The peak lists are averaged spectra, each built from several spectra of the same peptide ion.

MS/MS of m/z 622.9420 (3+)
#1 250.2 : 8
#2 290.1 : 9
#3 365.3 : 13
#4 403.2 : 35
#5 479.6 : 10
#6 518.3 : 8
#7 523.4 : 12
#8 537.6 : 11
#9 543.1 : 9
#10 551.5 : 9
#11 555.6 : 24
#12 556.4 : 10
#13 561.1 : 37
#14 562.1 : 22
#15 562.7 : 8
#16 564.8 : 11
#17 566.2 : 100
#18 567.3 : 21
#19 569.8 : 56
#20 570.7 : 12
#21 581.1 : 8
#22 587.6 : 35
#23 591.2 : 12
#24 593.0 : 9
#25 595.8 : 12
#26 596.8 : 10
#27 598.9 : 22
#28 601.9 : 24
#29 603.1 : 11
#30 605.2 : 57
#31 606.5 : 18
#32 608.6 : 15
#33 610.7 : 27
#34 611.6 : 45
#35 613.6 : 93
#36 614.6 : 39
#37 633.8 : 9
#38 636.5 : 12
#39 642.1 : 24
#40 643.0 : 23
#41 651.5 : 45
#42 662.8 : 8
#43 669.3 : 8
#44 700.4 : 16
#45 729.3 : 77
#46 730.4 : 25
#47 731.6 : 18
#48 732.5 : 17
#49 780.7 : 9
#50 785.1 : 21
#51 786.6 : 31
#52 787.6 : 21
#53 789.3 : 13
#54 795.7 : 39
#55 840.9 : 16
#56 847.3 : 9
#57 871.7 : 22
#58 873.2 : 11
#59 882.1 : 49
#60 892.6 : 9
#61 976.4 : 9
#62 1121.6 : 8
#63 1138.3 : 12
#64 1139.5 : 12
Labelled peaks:
290.1  y2
365.3  y5²⁺
403.2  y3
543.1  b4
566.2  y4
567.3  y4 isotope
569.8  b9²⁺
606.5  y9²⁺
651.5  b10²⁺
662.8  y10²⁺
729.3  y5
730.4  y5 isotope
789.3  b12²⁺
795.7  y12²⁺
847.3  b13²⁺
1121.6  b9-NH3
1138.3  b9
Rank 1: NYQHLM(+15.99)DGYYYLDR
Probability: 0.99
Other possibilities: n/a
PTMs: oxidation on M6; Matched intensity: 35%; Residues the ladder does not order: N1-Y2, Q3-H4, M6-Y9

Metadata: The sample was taken from Schizosaccharomyces pombe. Frag. method: CID. Low-resolution MS/MS; allow 0.5 m/z on fragment masses.